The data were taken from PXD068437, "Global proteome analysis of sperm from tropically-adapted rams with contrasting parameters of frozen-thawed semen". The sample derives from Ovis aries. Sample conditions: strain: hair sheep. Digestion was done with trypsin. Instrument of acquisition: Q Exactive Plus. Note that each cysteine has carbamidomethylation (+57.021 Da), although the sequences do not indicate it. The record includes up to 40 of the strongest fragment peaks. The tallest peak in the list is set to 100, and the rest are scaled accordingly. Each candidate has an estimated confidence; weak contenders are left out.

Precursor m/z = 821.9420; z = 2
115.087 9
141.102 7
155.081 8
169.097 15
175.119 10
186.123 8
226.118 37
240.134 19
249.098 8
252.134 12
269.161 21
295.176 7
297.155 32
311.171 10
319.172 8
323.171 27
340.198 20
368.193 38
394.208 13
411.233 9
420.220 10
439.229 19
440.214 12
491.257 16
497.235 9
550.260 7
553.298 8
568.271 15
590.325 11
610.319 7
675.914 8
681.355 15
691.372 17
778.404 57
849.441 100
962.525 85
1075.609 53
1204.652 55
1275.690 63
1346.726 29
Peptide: AGPAAAELLASTVATGSR
Confidence: 0.98
Modifications: none | Formula: C69H119N21O25 | Precursor mass error: +0.5 ppm | Share of listed intensity explained: 88% | Cleavage: one end was not made by the enzyme
Peak annotations: 141.102 = int(PA-CO), 155.081 = int(GP), 169.097 = int(PA), 175.119 = y1, 226.118 = b3, 240.134 = int(PAA), 269.161 = a4, 297.155 = b4, 311.171 = int(PAAA), 319.172 = y3, 340.198 = a5, 368.193 = b5, 411.233 = a6, 420.220 = y4, 439.229 = b6, 440.214 = int(PAAAE), 491.257 = y5, 550.260 = b7-H2O, 553.298 = int(PAAAEL), 568.271 = b7, 590.325 = y6, 681.355 = b8, 691.372 = y7, 778.404 = y8, 849.441 = y9, 962.525 = y10, 1075.609 = y11, 1204.652 = y12, 1275.690 = y13, 1346.726 = y14